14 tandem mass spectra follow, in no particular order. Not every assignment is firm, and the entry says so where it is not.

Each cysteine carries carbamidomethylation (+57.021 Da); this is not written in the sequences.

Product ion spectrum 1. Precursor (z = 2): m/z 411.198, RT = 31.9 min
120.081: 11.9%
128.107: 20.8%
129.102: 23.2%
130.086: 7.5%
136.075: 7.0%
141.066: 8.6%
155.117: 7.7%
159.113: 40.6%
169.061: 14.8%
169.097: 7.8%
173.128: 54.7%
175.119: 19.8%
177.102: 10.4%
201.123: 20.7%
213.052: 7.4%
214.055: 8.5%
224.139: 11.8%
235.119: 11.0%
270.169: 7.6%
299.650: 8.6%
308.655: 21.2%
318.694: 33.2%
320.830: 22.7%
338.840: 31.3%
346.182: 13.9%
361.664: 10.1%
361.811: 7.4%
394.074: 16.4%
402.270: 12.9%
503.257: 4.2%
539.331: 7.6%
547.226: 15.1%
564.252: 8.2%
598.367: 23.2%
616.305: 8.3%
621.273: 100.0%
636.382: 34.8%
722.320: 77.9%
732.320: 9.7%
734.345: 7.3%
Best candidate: VTGW[Dioxidation]GNR - fairly high
Ions assigned: y5+ = 621.273; y6+ = 722.320; a2+ = 173.128; b2+ = 201.123; y1+ = 175.119; y4-NH3+ = 547.226; y3+ = 346.182; y6++ = 361.664; y4+ = 564.252

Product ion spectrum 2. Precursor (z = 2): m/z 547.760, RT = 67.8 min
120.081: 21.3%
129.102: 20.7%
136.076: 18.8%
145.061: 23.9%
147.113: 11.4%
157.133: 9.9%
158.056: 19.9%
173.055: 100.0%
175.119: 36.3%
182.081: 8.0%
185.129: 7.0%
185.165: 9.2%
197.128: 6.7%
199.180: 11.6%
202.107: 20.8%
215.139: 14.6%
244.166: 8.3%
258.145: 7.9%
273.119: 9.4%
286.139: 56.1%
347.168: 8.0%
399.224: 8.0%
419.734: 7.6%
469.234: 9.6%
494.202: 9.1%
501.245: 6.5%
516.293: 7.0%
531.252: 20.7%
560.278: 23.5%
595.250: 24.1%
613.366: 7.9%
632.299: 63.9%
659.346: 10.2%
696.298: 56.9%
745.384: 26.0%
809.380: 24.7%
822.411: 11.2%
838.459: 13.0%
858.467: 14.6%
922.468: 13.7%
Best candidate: [Carbamyl]-ELLTTM[Oxidation]GDR - fairly high
Ions assigned: b1+ = 173.055; y6-CH4SO+ = 632.299; y6+ = 696.298; b2+ = 286.139; y1+ = 175.119; y7-CH4SO+ = 745.384; y7+ = 809.380; y5+ = 595.250; a1+ = 145.061; y5-CH4SO+ = 531.252; y8-CH4SO+ = 858.467; int(LT) = 215.139; y8+ = 922.468; y2-NH3+ = 273.119; y4+ = 494.202; b3+ = 399.224; y3+ = 347.168; a2+ = 258.145; int(LT-H2O) = 197.128

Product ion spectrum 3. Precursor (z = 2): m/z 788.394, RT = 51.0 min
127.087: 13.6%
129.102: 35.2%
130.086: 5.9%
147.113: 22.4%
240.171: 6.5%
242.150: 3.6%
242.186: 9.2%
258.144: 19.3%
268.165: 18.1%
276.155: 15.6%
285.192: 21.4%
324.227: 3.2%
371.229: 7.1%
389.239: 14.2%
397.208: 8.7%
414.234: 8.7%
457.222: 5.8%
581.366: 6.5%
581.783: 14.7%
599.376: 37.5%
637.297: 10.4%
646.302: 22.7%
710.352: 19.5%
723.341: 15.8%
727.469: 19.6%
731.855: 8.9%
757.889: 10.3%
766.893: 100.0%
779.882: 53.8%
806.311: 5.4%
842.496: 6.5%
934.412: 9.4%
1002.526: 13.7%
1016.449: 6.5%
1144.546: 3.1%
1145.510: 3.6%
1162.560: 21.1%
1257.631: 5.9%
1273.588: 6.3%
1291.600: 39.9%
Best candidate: [Carbamyl]-LKECCDKPLLEK - medium; else LK[Carbamyl]ECCDKPLLEK - very low
Ions assigned for the first candidate: precursor-NH3++ = 779.882; y10+ = 1291.600; y5+ = 599.376; a1+ = 129.102; y10++ = 646.302; y1+ = 147.113; b2+ = 285.192; y9+ = 1162.560; y6+ = 727.469; y11++ = 710.352; y2-H2O+ = 258.144; b2-NH3+ = 268.165; y2+ = 276.155; y9++ = 581.783; y3+ = 389.239; y8+ = 1002.526; y10-H2O++ = 637.297; b3+ = 414.234; b3-NH3+ = 397.208; y3-H2O+ = 371.229; y5-H2O+ = 581.366; y7+ = 842.496; y10-H2O+ = 1273.588; y1-NH3+ = 130.086; int(PLL) = 324.227; y9-H2O+ = 1144.546

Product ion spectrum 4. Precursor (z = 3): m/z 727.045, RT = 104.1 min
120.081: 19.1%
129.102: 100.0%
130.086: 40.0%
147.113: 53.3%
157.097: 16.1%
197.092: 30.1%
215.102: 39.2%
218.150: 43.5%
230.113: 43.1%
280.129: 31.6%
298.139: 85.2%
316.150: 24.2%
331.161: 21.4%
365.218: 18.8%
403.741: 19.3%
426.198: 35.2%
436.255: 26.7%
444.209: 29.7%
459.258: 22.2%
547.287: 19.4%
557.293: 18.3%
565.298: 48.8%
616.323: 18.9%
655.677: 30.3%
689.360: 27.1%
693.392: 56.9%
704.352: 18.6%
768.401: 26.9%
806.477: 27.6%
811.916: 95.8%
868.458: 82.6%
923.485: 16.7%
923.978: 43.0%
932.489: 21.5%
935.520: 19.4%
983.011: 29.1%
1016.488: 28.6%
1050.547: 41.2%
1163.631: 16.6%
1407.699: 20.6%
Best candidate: no reliable match

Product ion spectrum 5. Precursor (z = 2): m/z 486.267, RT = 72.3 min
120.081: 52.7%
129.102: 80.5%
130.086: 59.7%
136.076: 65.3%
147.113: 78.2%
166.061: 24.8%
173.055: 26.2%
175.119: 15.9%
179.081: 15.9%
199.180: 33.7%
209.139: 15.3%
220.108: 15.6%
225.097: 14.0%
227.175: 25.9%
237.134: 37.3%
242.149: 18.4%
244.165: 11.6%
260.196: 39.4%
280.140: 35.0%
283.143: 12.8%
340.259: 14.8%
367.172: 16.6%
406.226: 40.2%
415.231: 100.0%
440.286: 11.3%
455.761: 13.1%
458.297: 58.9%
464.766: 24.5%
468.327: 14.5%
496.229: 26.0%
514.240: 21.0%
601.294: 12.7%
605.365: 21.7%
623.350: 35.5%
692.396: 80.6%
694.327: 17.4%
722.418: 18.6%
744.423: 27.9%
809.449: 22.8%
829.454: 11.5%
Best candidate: [Carbamyl]-VHSFPTLK - fairly high
Ions assigned: y7++ = 415.231; y6+ = 692.396; y1-H2O+ = 129.102; y1+ = 147.113; y1-NH3+ = 130.086; y4+ = 458.297; immonium F = 120.081; y7-H2O++ = 406.226; y2+ = 260.196; b2+ = 280.140; b4-H2O+ = 496.229; y5+ = 605.365; b4+ = 514.240; b6-H2O+ = 694.327; b3+ = 367.172; int(HS) = 225.097; y7+ = 829.454; y4-H2O+ = 440.286

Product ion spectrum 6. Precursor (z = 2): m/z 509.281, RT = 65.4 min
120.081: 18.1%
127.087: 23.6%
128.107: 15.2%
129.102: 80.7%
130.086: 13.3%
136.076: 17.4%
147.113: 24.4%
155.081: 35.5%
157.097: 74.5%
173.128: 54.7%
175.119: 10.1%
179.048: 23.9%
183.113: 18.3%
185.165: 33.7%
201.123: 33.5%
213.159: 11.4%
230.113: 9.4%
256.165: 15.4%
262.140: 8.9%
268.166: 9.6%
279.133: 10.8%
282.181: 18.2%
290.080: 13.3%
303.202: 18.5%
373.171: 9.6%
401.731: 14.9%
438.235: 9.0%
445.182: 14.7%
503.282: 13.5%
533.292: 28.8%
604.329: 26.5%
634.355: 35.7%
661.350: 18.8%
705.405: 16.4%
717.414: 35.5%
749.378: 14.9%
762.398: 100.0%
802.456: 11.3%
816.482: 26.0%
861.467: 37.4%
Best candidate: [Carbamyl]-IVSKIDGDK - fairly high
Ions assigned: y7+ = 762.398; a1+ = 129.102; b1+ = 157.097; y8+ = 861.467; y1+ = 147.113; b2+ = 256.165; y1-NH3+ = 130.086; y2+ = 262.140

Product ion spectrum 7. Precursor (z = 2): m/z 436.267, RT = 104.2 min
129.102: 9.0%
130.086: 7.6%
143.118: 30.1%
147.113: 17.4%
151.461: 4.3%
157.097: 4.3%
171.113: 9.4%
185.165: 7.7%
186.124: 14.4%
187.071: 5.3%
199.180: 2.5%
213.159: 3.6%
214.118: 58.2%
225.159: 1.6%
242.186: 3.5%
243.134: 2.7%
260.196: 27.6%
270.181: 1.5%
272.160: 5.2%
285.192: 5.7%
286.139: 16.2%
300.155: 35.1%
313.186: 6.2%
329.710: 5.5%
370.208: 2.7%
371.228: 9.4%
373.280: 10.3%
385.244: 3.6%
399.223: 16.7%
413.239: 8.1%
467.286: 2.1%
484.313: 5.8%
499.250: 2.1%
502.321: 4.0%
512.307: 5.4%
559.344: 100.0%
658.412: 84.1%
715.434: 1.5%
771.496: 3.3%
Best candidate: [Carbamyl]-GLVGEIIK - fairly high
Ions assigned: y5+ = 559.344; y6+ = 658.412; b2+ = 214.118; int(GEI) = 300.155; y2+ = 260.196; y1+ = 147.113; int(LVGE) = 399.223; int(VGE) = 286.139; a2+ = 186.124; y3+ = 373.280; y1-H2O+ = 129.102; int(GEII) = 413.239; int(LV-CO) = 185.165; y1-NH3+ = 130.086; b3+ = 313.186; y4-H2O+ = 484.313; a3+ = 285.192; y6++ = 329.710; int(GE) = 187.071; int(VG) = 157.097; y4+ = 502.321; int(LV) = 213.159; y2-H2O+ = 242.186; y7+ = 771.496; int(EI) = 243.134; b4+ = 370.208; b5+ = 499.250; int(LVG) = 270.181

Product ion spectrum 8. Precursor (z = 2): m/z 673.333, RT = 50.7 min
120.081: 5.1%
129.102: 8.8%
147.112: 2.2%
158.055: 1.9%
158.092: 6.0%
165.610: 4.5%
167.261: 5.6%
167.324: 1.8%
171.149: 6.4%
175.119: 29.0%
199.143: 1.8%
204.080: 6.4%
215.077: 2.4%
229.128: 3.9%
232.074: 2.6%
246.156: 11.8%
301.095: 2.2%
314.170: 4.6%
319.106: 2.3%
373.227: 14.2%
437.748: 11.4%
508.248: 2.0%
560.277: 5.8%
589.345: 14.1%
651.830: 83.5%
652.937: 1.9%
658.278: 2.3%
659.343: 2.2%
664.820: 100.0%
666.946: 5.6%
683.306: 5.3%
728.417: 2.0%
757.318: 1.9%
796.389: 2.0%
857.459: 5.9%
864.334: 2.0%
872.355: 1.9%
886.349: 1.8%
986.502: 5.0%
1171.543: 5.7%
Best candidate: [Carbamyl]-GGGQEERPFVAR - fairly high
Ions assigned: precursor-NH3++ = 664.820; y1+ = 175.119; y6++ = 373.227; y5+ = 589.345; y2+ = 246.156; y7++ = 437.748; y1-NH3+ = 158.092; y7-NH3+ = 857.459; b11+ = 1171.543; immonium F = 120.081; y8-NH3+ = 986.502; y2-NH3+ = 229.128; b3+ = 215.077; y6-NH3+ = 728.417; b7+ = 757.318; b2+ = 158.055

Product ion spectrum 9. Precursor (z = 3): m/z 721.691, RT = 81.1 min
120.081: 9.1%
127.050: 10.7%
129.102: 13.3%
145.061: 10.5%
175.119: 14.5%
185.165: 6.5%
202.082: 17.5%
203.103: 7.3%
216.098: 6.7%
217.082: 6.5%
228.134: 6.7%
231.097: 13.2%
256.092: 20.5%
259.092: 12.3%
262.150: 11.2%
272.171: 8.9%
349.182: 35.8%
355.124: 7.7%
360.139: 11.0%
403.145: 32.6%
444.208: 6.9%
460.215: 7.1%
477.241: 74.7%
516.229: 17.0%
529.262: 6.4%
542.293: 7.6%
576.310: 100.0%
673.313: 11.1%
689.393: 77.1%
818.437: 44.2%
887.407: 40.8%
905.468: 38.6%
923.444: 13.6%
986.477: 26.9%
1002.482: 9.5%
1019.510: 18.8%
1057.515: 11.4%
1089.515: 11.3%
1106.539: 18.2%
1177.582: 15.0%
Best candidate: [Carbamyl]-TEELNKEVASNSELVQSSR - fairly high
Ions assigned: y5+ = 576.310; y6+ = 689.393; y4+ = 477.241; y7+ = 818.437; b7+ = 887.407; y8+ = 905.468; y3+ = 349.182; b3+ = 403.145; b8+ = 986.477; b2-H2O+ = 256.092; y9+ = 1019.510; y10+ = 1106.539; int(SN) = 202.082; b4+ = 516.229; y11+ = 1177.582; y1+ = 175.119; int(EE-CO) = 231.097; int(EE) = 259.092; b9+ = 1057.515; y10-NH3+ = 1089.515; y2+ = 262.150; b12++ = 673.313; b1+ = 145.061; y9-NH3+ = 1002.482; y4-NH3+ = 460.215; b7++ = 444.208; int(LN) = 228.134; int(QS) = 216.098; int(SE) = 217.082; b9++ = 529.262

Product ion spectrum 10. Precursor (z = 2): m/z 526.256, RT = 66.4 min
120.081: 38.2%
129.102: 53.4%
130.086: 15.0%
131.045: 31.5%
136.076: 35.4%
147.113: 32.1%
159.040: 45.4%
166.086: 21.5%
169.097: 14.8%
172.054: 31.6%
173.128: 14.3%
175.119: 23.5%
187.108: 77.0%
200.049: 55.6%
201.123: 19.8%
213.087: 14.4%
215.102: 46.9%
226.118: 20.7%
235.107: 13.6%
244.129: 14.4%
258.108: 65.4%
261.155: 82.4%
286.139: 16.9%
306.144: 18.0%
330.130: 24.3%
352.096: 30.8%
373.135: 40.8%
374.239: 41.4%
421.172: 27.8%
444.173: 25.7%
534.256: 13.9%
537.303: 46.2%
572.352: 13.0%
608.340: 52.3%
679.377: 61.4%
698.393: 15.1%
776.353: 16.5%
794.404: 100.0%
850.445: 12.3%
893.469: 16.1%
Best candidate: [Carbamyl]-DVDAAYLNK - fairly high
Ions assigned: y7+ = 794.404; y2+ = 261.155; int(VD-CO) = 187.108; b2+ = 258.108; y6+ = 679.377; y1-H2O+ = 129.102; y5+ = 608.340; int(VD) = 215.102; y4+ = 537.303; b1+ = 159.040; y3+ = 374.239; b3+ = 373.135; immonium Y = 136.076; y1+ = 147.113; a1+ = 131.045; int(DAAY) = 421.172; b4+ = 444.173; int(AAY) = 306.144; int(VDA) = 286.139; y8+ = 893.469; y1-NH3+ = 130.086; y2-NH3+ = 244.129; int(AY) = 235.107

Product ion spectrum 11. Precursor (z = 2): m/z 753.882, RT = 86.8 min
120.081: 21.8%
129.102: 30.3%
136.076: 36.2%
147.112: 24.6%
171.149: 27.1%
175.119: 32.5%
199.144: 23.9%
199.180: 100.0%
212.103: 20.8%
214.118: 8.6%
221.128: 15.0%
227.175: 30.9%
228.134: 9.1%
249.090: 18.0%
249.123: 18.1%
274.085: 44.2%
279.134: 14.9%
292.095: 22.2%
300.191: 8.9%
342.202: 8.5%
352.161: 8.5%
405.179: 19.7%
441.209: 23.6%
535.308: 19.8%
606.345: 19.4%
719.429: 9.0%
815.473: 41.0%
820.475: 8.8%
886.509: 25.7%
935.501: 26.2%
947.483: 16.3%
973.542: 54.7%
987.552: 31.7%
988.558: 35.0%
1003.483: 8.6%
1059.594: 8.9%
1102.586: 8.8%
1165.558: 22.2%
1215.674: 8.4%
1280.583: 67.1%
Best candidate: [Carbamyl]-TM[Oxidation]LESAGGLIQTAR - low
Ions assigned: y10+ = 973.542; b2-H2O+ = 274.085; y8+ = 815.473; y1+ = 175.119; y9+ = 886.509; b2+ = 292.095; b3+ = 405.179; int(GGL) = 228.134; y11+ = 1102.586; y12+ = 1215.674

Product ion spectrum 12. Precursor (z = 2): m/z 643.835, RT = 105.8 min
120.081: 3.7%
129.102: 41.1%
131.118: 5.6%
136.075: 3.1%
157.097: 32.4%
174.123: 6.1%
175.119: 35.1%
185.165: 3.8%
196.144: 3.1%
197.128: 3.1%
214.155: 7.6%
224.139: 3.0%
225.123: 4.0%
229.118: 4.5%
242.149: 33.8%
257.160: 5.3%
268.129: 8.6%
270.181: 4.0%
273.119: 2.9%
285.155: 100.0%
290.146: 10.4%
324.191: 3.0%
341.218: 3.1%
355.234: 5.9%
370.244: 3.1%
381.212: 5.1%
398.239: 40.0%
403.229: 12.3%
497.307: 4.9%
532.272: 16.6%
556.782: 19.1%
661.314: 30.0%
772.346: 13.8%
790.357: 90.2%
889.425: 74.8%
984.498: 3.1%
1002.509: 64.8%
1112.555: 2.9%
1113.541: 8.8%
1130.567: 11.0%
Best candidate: [Carbamyl]-IQLVEEELDR - fairly high
Ions assigned: b2+ = 285.155; y6+ = 790.357; y7+ = 889.425; y8+ = 1002.509; a1+ = 129.102; b3+ = 398.239; y1+ = 175.119; int(QL) = 242.149; b1+ = 157.097; y5+ = 661.314; y9-H2O++ = 556.782; y4+ = 532.272; y6-H2O+ = 772.346; y3+ = 403.229; y9+ = 1130.567; y2+ = 290.146; y9-NH3+ = 1113.541; b2-NH3+ = 268.129; int(QL-CO) = 214.155; a2+ = 257.160; b3-NH3+ = 381.212; b4+ = 497.307; int(VE) = 229.118; y8-H2O+ = 984.498; a3+ = 370.244; int(QLV) = 341.218; y2-NH3+ = 273.119; b9+ = 1112.555

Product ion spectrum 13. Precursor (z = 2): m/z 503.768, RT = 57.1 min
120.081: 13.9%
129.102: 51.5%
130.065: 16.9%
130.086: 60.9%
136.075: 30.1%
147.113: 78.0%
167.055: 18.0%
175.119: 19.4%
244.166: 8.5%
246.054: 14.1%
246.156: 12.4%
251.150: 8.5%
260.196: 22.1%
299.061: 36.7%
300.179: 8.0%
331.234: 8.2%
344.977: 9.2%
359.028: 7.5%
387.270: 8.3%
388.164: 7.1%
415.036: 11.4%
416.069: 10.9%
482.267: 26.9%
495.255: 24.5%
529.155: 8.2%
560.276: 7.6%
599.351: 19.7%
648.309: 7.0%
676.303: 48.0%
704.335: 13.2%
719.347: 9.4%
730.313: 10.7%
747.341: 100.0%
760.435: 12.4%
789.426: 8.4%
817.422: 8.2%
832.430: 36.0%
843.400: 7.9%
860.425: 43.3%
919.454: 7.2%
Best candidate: [Carbamyl]-AFREEAIK - very low
Ions assigned: b6+ = 747.341; y1+ = 147.113; y1-NH3+ = 130.086; y1-H2O+ = 129.102; b5+ = 676.303; b7+ = 860.425; a7+ = 832.430; precursor-NH3++ = 495.255; y2+ = 260.196; immonium F = 120.081; b6-NH3+ = 730.313; a6+ = 719.347; y3+ = 331.234; b7-NH3+ = 843.400; a5+ = 648.309

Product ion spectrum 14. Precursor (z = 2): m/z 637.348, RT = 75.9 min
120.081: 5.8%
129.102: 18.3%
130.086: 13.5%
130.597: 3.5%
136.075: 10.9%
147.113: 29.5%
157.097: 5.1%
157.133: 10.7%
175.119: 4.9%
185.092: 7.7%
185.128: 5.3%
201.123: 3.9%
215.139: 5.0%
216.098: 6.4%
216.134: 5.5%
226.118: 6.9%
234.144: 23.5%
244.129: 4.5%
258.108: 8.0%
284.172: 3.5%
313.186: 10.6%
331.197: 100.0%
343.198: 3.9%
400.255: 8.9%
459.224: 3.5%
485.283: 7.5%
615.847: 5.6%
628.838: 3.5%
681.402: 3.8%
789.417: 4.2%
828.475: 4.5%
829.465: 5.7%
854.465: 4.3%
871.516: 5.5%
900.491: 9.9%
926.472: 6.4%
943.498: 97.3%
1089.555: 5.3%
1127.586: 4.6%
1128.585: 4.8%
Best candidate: [Carbamyl]-ATIRPVFDPSK - fairly high
Ions assigned: y3+ = 331.197; b8+ = 943.498; y1+ = 147.113; y2+ = 234.144; y1-H2O+ = 129.102; y1-NH3+ = 130.086; y3-H2O+ = 313.186; int(PS) = 185.092; b4+ = 485.283; b2+ = 216.098; b8-NH3+ = 926.472; immonium F = 120.081; y2-H2O+ = 216.134; int(PS-CO) = 157.097; int(TI) = 215.139; b10+ isotope = 1128.585; b10+ = 1127.586; b7+ = 828.475; y7+ = 789.417; b6+ = 681.402; precursor-NH3++ = 628.838; int(PVFD) = 459.224

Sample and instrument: The sample is from Homo sapiens. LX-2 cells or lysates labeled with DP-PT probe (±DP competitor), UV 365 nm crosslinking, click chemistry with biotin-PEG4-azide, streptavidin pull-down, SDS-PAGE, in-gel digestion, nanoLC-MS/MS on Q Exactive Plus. Conditions of this sample: strain: LX-2; material: hepatic stellate cells (live-cell labeling); comparison: 10 µM DP-PT probe versus no-probe control. Enzyme: trypsin. Fragmentation type: HCD.